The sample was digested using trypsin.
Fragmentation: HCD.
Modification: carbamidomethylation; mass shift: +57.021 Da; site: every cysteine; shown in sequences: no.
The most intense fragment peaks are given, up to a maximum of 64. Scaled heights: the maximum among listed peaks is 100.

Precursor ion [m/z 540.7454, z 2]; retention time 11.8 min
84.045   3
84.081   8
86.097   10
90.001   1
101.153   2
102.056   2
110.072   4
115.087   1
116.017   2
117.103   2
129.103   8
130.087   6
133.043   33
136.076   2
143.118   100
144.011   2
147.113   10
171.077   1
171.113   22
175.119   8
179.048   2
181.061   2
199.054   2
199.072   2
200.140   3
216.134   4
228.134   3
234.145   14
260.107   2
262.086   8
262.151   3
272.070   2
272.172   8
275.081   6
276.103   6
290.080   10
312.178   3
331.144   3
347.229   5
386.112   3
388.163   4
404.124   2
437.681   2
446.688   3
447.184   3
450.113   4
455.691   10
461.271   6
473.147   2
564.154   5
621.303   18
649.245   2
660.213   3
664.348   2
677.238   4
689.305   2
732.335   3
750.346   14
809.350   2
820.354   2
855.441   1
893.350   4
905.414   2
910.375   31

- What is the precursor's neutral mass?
  Take the m/z, subtract 1.00728, multiply what remains by 2, and you get 1079.476 Da.

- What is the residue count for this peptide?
  The peptide has 9 residues.

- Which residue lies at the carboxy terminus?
  Lysine (K)

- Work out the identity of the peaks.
  y(1)	147.113
y(2)	234.145
y(3)	347.229
y(4)	461.271
y(5)	621.303
y(6)	750.346
y(7)	910.375
y(7)++	455.691
b(2)	171.113
b(3)	331.144
y(1)-H2O	129.103
y(1)-NH3	130.087
y(2)-H2O	216.134
y(6)-H2O	732.335
y(7)-NH3	893.350
y(7)-H2O++	446.688
a(2)	143.118
int(NL-CO)	200.140
int(NL)	228.134
int(VC)	260.107
int(CE-CO)	262.086
int(CE-H2O)	272.070
int(CN)	275.081
int(CE)	290.080
int(ECN-H2O)	386.112
int(CNL)	388.163
int(ECN)	404.124
int(CEC)	450.113
int(CECN)	564.154
imm E-H2O	84.045
imm K-NH3	84.081
imm L/I	86.097
imm E	102.056
imm C(cam)	133.043

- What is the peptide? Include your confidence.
  AVCECNLSK - high

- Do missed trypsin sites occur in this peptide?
  Zero.

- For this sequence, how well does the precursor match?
  The deviation from the calculated m/z of 540.7443 is +2.1 ppm.

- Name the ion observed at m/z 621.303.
  m/z 621.303 is y(5): the last 5 residues (CNLSK), charge 1+.